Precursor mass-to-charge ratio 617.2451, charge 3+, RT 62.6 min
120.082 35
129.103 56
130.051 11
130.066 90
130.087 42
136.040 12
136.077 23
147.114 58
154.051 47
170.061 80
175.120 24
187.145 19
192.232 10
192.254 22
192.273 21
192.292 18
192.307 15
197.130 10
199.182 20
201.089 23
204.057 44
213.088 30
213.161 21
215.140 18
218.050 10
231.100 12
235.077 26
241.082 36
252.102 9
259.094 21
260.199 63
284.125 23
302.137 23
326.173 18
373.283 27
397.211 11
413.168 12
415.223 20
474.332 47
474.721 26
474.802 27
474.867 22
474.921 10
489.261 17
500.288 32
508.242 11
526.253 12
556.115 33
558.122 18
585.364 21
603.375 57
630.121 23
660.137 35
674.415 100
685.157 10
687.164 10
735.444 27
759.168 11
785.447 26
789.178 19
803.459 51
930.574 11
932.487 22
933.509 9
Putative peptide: SM[Oxidation]WADEEEEAETLLK with an iron(III) ion in place of three protons (+52.911 Da) (unlocalised)
Chance of being right: 90%
Close rivals: none found
Species: Homo sapiens
Precursor neutral mass: 1848.713 Da
Labelled peaks: 129.103 y1-H2O, 130.087 y1-NH3, 147.114 y1, 187.145 y3 2+, 235.077 b2, 260.199 y2, 284.125 AET-H2O internal, 302.137 AET internal, 373.283 y3, 415.223 AETL internal, 474.332 y4, 585.364 y5-H2O, 603.375 y5, 660.137 b5, 674.415 y6, 785.447 y7-H2O, 789.178 b6, 803.459 y7

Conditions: Organism of origin: Homo sapiens. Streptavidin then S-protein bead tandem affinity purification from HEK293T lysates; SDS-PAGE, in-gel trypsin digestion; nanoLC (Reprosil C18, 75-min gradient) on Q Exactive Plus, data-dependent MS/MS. Experimental condition: strain: HEK293T; material: cells; treatment: mitomycin C; dose: 100 ng/ml; time: 24 h; extract: tandem affinity purification (streptavidin and S-protein beads). The protease here was trypsin. Fragmentation was carried out by HCD.